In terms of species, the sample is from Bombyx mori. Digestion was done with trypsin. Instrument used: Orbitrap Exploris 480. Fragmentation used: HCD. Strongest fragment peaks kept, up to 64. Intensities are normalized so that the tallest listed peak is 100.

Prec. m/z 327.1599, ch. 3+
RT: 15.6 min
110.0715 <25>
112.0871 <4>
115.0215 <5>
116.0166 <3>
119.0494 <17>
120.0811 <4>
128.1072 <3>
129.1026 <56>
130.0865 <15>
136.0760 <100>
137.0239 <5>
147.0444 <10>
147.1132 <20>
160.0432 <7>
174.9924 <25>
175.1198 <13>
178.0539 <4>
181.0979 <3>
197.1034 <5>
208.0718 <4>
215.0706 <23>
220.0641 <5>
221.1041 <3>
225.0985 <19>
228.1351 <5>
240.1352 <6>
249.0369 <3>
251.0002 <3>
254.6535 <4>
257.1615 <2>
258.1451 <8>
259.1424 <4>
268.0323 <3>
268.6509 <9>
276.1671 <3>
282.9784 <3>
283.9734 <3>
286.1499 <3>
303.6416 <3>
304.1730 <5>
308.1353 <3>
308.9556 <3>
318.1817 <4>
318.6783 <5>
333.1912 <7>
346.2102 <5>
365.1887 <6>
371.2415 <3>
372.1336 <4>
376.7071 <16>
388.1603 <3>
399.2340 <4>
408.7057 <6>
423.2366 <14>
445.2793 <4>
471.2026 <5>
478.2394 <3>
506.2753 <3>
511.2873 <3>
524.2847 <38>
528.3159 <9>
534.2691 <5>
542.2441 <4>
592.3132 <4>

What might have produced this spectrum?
{"YSHM[Oxidation]VAQK": "99%"}

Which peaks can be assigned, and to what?
147.1132 y1, 346.2102 y3, 445.2793 y4, 592.3132 y5, 365.1887 y6++, 408.7057 y7++, 388.1603 b3, 129.1026 y1-H2O, 130.0865 y1-NH3, 257.1615 y2-H2O, 258.1451 y2-NH3, 528.3159 y5-CH4SO, 333.1912 y6-CH4SO++, 376.7071 y7-CH4SO++, 471.2026 b4-CH4SO, 372.1336 int SHM[Oxidation], 110.0715 imm H, 136.0760 imm Y